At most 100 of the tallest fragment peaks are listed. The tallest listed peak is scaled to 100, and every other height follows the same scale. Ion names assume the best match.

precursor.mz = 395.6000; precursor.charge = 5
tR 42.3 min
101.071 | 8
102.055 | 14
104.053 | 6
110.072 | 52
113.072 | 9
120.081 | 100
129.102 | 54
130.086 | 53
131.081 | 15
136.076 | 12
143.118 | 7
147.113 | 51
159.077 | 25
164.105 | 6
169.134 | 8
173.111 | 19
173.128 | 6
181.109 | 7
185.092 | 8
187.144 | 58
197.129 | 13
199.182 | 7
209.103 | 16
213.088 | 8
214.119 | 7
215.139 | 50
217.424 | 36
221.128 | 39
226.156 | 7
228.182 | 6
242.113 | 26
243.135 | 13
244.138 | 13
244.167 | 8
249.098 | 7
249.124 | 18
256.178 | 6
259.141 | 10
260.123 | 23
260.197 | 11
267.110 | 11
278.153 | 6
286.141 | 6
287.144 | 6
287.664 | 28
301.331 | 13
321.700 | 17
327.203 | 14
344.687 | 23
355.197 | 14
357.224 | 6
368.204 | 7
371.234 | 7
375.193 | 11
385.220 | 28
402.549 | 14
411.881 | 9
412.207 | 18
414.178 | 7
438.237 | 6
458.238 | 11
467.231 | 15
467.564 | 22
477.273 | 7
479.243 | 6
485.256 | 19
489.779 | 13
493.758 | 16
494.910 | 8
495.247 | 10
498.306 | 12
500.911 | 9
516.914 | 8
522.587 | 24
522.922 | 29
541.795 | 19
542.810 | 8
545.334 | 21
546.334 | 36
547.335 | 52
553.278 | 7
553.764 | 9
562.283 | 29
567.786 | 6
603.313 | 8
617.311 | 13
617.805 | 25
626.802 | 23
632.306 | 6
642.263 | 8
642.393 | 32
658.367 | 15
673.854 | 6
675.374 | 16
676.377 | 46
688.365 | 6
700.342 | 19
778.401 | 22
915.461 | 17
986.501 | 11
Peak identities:
- Imm-E, 102.055
- Imm-M, 104.053
- Imm-H, 110.072
- Imm-F, 120.081
- y1-H2O, 129.102
- y1-NH3, 130.086
- a2, 131.081
- y1, 147.113
- b2, 159.077
- b3-H2O, 242.113
- b3, 260.123
- y2, 278.153
- b4-H2O, 355.197
- y9 3+, 375.193
- internal FEH, 414.178
- y7 2+, 458.238
- y11 3+, 467.231
- y11 3+ 13C, 467.564
- y8 2+, 493.758
- y12 3+, 500.911
- y9-NH3 2+, 553.764
- y9 2+, 562.283
- y10-H2O 2+, 617.805
- y10 2+, 626.802
- y11 2+, 700.342
- y6, 778.401
- y7, 915.461
- y8, 986.501
Candidate: TGTITTFEHAHNMRVMK (confident, 99%)
Modifications: none | Calculated monoisotopic mass: 1972.9611 Da | Mass error: +1.3 ppm | Share of listed intensity explained: 39% | Protein match: Elongation factor 2 (Eef2, P58252) | Taxon: Mus musculus | Observed mass: 1972.964 Da

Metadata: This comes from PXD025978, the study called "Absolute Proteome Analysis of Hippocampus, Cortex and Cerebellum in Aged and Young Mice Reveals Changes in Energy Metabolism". This one is from Mus musculus. Recorded for this sample: strain: C57BL/10J; extract: SDS lysate, MED FASP LysC and trypsin digest. Proteins were proteolysed with trypsin. The mass spectrometer used was Q Exactive HF, with HCD as the fragmentation method.